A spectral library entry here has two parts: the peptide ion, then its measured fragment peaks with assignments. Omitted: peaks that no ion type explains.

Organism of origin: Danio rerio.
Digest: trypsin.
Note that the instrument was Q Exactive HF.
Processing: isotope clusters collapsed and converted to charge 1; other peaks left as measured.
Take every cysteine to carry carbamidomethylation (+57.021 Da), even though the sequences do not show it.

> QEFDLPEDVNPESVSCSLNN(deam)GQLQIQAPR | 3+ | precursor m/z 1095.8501
227.104[0.135] internal-PE
258.110[0.085] b2
263.103[0.114] internal-FD
272.173[0.861] y2
342.130[0.137] internal-PED
343.210[0.694] y3
471.269[0.713] y4
502.192[0.116] b4-H2O
503.176[0.293] b4-NH3
520.206[0.125] b4
555.242[0.379] internal-PEDVN
584.354[0.705] y5
615.276[0.290] b5-H2O
633.289[0.424] b5
712.413[0.453] y6
825.499[0.474] y7
953.554[0.106] y8
974.408[0.137] b8
1010.581[0.372] y9
1050.015[0.100] y19^2+
1073.470[0.387] b9
1108.588[0.114] y10-NH3
1125.599[0.861] y10
1169.515[0.130] b10-H2O
1187.519[0.421] b10
1222.617[0.091] y11-NH3
1239.647[1.000] y11
1352.728[0.110] y12
1439.764[0.400] y13
1686.813[0.425] y15
Confidence: 0.98